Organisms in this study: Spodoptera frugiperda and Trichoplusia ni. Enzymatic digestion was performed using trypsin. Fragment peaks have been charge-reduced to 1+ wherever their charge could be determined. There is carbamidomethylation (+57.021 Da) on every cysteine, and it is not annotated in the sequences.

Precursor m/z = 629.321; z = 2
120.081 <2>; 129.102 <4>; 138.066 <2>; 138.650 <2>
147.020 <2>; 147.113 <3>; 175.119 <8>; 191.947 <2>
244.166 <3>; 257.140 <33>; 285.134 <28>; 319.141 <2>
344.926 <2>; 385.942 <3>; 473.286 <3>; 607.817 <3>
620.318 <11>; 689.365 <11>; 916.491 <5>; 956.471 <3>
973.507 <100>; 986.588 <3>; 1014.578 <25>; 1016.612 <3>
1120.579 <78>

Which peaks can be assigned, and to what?
175.119 [y1 +R], 473.286 [y4 +NAL], 689.365 [y6 +SE], 916.491 [y8 +NL], 973.507 [y9 +G], 1120.579 [y10 +F], 285.134 [b2 +HF], 956.471 [y9-17], 257.140 [a2], 620.318 [precursor-18(2+)], 319.141 [FGN internal], 120.081 [imm F]

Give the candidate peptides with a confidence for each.
HFGNLSENALR [confident, 99%]